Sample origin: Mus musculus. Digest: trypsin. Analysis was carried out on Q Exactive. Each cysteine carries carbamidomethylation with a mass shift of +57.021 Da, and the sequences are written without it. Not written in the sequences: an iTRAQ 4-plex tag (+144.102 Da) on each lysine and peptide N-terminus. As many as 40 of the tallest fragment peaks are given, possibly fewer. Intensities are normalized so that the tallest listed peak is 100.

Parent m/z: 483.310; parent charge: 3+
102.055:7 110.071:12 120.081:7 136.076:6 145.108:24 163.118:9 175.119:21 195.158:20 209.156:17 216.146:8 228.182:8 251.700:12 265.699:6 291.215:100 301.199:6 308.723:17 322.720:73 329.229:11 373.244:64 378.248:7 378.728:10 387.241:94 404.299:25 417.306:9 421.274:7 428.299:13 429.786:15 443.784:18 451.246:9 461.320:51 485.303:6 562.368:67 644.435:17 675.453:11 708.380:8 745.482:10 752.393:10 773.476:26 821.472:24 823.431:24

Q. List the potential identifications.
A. KINELTGIK
Match probability: 99%
Competing matches: none

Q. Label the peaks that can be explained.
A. 291.215 y(1), 404.299 y(2), 461.320 y(3), 562.368 y(4), 675.453 y(5), 417.306 b(1), 209.156 b(1)^2, 265.699 b(2)^2, 644.435 b(3), 322.720 b(3)^2, 773.476 b(4), 387.241 b(4)^2, 443.784 b(5)^2, 378.728 b(4)-NH3^2, 485.303 b(6)-H2O^2, 745.482 a(4), 102.055 imm(E), 145.108 tag ion

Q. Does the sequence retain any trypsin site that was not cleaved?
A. 1 left uncut: after K1.

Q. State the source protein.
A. 26S proteasome regulatory subunit 7 (Psmc2, P46471), residues 58 to 66.

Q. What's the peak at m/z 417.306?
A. At m/z 417.306: b(1), corresponding to the first residue (K), charge 1+.

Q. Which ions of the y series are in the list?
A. y1, y2, y3, y4 and y5.